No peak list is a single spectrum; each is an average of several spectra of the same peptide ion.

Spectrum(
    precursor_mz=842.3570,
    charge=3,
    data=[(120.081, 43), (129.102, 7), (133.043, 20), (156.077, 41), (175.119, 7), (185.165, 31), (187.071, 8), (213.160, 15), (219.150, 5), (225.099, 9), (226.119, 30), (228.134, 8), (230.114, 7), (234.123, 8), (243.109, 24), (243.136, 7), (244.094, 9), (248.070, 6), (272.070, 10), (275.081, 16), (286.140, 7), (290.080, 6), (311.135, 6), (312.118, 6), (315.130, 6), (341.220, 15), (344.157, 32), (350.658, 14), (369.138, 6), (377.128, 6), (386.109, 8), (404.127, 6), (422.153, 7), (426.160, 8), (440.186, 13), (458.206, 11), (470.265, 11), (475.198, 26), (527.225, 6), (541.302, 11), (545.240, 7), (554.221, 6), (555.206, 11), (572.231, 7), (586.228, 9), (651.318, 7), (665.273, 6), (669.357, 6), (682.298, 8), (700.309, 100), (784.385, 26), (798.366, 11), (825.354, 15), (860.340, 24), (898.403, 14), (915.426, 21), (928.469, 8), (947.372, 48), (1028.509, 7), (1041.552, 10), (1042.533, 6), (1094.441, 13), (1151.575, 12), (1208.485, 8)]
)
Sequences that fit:
#1 LVQEAGADMIEC(cam)NFSC(cam)PQMTSH: 0.99
Mods: carbamidomethylation on C12 and carbamidomethylation on C16
Molecular formula: C103H161N29O37S4
Matched intensity: 79%
Taxon: Escherichia coli
Order taken from the database: L1-V2, G6-A7, E11-C12, P17-Q18
Assignments:
  156.08 y1
  243.11 y2
  344.16 y3
  475.20 y4
  700.31 y6
  350.66 y6++
  860.34 y7
  947.37 y8
  1094.44 y9
  1208.49 y10
  213.16 b2
  341.22 b3
  470.27 b4
  541.30 b5
  669.36 b7
  784.39 b8
  915.43 b9
  1028.51 b10
  225.10 y2-H2O
  586.23 y5-NH3
  682.30 y6-H2O
  898.40 b9-NH3
  185.17 a2
  187.07 internal-AD
  226.12 internal-PQ
  228.13 internal-VQ
  243.14 internal-IE
  244.09 internal-GAD
  248.07 internal-SC(cam)
  272.07 internal-EC(cam)-H2O
  275.08 internal-C(cam)N
  290.08 internal-EC(cam)
  315.13 internal-AGAD
  386.11 internal-EC(cam)N-H2O
  404.13 internal-EC(cam)N
  422.15 internal-C(cam)NF
  458.21 internal-PQMT
  545.24 internal-PQMTS
  120.08 immonium F
  133.04 immonium C(cam)

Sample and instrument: Species sampled: Escherichia coli. Fragmentation was done with HCD.